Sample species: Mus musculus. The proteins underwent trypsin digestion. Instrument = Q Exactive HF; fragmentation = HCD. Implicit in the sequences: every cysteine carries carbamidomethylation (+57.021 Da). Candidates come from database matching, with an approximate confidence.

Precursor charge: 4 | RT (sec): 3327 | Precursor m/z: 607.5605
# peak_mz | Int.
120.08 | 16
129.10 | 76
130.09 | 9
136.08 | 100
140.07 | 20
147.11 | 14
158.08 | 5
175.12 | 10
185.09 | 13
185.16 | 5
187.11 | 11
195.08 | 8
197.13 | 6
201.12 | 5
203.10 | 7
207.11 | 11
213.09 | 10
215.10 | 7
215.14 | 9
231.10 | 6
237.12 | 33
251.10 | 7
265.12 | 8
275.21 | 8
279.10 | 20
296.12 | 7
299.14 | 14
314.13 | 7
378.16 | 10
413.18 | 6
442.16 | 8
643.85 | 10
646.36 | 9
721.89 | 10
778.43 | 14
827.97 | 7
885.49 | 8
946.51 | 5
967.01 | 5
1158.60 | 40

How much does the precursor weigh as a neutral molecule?
Mass (neutral) 2426.213 Da, computed as (m/z − 1.00728) × 4.

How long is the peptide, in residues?
The peptide has 21 residues.

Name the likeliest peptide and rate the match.
ETTYYDVLGVKPN(deam)ATQEELKK - 95%

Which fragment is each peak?
147.11 is y(1), 275.21 is y(2), 946.51 is y(8), 1158.60 is y(10), 643.85 is y(11)(2+), 721.89 is y(13)(2+), 778.43 is y(14)(2+), 827.97 is y(15)(2+), 885.49 is y(16)(2+), 967.01 is y(17)(2+), 231.10 is b(2), 129.10 is y(1)-H2O, 130.09 is y(1)-NH3, 213.09 is b(2)-H2O, 314.13 is b(3)-H2O, 203.10 is a(2), 187.11 is int DV-CO, 215.10 is int DV, 237.12 is int TY-CO, 251.10 is int YD-CO, 265.12 is int TY, 279.10 is int YD, 378.16 is int YDV, 442.16 is int YYD, 136.08 is Y immonium

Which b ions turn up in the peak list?
b2.